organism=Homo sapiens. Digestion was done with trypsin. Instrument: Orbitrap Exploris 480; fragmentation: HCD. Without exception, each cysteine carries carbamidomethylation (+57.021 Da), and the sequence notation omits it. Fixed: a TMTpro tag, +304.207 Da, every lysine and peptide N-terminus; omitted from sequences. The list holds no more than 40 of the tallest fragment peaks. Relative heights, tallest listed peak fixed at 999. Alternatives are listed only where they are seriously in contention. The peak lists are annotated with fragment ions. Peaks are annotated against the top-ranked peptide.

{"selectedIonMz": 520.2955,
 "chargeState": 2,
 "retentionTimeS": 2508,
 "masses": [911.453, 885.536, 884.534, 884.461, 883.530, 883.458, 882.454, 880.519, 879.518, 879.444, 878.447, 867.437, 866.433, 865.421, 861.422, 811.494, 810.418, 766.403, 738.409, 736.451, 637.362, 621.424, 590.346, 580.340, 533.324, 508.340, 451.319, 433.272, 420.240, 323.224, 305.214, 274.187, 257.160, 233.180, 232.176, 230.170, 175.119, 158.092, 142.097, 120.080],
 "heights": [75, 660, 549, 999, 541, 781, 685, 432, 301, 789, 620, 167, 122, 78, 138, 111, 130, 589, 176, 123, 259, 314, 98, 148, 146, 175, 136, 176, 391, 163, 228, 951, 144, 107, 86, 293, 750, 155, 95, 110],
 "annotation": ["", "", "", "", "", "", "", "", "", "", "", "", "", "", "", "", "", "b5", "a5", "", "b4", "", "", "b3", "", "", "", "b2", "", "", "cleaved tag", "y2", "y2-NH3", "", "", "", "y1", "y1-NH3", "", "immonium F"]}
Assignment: GAFGEVR (confident)
Mods: only the fixed ones; Molecular formula: C40[13C]7H75N11[15N]2O13; Calculated monoisotopic mass: 1038.5783 Da; Mass error: -1.8 ppm; Explained intensity: 28%; Cleavages seen: 5 of 6; Residues whose order the peaks leave open: G1-A2